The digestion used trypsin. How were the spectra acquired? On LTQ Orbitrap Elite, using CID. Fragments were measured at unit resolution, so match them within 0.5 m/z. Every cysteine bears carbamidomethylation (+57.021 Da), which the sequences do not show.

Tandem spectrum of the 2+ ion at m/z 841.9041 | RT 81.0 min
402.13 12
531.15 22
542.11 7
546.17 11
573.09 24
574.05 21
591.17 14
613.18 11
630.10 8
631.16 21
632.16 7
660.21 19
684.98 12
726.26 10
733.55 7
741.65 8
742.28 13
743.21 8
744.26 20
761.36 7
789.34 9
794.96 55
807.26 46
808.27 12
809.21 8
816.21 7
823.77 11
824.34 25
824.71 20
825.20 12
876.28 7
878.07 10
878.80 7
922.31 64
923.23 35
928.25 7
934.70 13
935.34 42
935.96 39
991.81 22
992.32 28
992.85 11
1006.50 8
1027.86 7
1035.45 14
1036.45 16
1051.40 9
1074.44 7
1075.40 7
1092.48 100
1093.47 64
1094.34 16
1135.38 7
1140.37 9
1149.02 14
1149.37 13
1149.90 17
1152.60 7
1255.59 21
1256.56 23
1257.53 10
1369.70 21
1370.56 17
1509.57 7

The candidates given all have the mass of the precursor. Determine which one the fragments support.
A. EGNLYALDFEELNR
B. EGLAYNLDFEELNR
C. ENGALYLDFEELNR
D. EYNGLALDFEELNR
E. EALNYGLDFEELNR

EALNYGLDFEELNR, listed as E.

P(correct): 99%
Ions assigned: 402.13 y3, 531.15 y4, 573.09 b5-18, 591.17 b5, 630.10 b6-18, 631.16 b6-17, 632.16 b6-17 iso1, 660.21 y5, 742.28 y12^2+, 744.26 b7-17, 761.36 b7, 789.34 y6-18, 807.26 y6, 808.27 y6 iso1, 876.28 b8, 922.31 y7, 923.23 y7 iso1, 1035.45 y8, 1074.44 y9-18, 1092.48 y9, 1093.47 y9 iso1, 1135.38 b10-17, 1152.60 b10, 1255.59 y10